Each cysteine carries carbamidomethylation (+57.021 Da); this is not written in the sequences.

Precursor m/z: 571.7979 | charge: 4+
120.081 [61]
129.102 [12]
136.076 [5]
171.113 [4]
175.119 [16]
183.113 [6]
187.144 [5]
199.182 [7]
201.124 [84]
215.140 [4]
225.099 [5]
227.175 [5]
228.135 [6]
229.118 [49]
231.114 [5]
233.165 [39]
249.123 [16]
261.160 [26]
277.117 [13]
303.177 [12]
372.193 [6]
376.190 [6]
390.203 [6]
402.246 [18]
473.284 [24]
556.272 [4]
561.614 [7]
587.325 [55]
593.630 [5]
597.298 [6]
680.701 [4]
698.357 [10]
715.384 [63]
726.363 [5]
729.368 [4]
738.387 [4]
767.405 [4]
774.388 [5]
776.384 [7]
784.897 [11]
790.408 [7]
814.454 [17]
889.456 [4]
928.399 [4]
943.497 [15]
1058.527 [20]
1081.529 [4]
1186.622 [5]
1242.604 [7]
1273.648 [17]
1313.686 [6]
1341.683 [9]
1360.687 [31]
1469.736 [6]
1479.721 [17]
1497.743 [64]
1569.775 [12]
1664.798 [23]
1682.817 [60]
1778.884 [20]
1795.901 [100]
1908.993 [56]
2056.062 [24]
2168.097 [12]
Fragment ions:
120.081 Imm-F
171.113 AV internal
175.119 y1
199.182 LL-28 internal
201.124 a2
225.099 HS internal
227.175 LL internal
228.135 LN internal
229.118 b2
233.165 FL-28 internal
249.123 EF-28 internal
261.160 FL internal
277.117 EF internal
303.177 y2
372.193 EFL-18 internal
376.190 b3
390.203 EFL internal
402.246 y3
473.284 y4
561.614 y15^3
587.325 y5
698.357 y6-17
715.384 y6
776.384 b14-18^2
784.897 y14^2
814.454 y7
889.456 y16-18^2
943.497 y8
1058.527 y9
1081.529 b10-17
1186.622 y10
1273.648 y11
1313.686 a12
1341.683 b12
1360.687 y12
1479.721 y13-18
1497.743 y13
1569.775 b14
1664.798 y15-18
1682.817 y15
1778.884 y16-17
1795.901 y16
1908.993 y17
2056.062 y18
2168.097 y19-17
Best candidate: VEFLLNAHSSKDEVQNAVQR
Probability: 0.99
Modified residues: none
Chemical formula: C98H158N30O33
Intensity explained: 91%
Bond coverage: 18 of 19
Protein's organism: Homo sapiens
Observed mass: 2283.162 Da

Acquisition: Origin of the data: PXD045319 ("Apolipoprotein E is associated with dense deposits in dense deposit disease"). Sample from Homo sapiens. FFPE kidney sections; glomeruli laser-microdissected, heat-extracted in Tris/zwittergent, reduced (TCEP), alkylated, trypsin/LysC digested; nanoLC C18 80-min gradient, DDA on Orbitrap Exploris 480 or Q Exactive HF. Sample details: material: laser-microdissected glomeruli (FFPE kidney biopsy). Digestion was done with trypsin.